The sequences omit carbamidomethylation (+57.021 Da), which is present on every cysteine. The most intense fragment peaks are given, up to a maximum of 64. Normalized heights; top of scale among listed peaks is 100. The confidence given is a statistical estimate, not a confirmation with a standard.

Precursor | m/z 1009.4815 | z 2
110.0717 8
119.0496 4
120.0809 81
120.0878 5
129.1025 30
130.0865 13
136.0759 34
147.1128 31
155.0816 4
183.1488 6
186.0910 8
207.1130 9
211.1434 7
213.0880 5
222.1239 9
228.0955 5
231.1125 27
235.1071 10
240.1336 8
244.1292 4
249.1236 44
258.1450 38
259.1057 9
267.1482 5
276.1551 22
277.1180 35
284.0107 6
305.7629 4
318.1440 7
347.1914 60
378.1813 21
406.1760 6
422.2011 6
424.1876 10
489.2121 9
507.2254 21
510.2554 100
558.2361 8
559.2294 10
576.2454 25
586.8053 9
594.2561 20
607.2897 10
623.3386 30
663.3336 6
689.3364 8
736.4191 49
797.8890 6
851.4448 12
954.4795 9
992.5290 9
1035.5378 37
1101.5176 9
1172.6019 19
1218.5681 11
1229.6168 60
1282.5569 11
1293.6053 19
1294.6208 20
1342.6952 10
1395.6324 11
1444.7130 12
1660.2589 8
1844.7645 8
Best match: EFFTSIGHM[+15.9949]TDLIYAEK, almost certain, 99%
Modified residues: oxidation on M9
Elemental formula: C92H136N20O29S
Theoretical neutral mass: 2016.9503 Da
Share of listed intensity explained: 73%
Measured neutral mass: 2016.948 Da
Fragment matches:
y4: 510.2554
imm F: 120.0809
y11-CH4SO: 1229.6168
y3: 347.1914
y6: 736.4191
a2: 249.1236
y2-H2O: 258.1450
y9-CH4SO: 1035.5378
b2: 277.1180
imm Y: 136.0759
y1: 147.1128
y1-H2O: 129.1025
y5: 623.3386
y2: 276.1551
b4-H2O: 507.2254
b5-H2O: 594.2561
y11: 1293.6053
y1-NH3: 130.0865
y7: 851.4448
b13-CH4SO: 1444.7130
b12: 1395.6324
y10-H2O: 1218.5681
b11: 1282.5569
b3: 424.1876
y12-CH4SO: 1342.6952
int. YA: 235.1071
b2-H2O: 259.1057
int. YA-CO: 207.1130
imm H: 110.0717
y14++: 797.8890
b3-H2O: 406.1760

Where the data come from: The sample derives from Homo sapiens. Fragmentation type: HCD.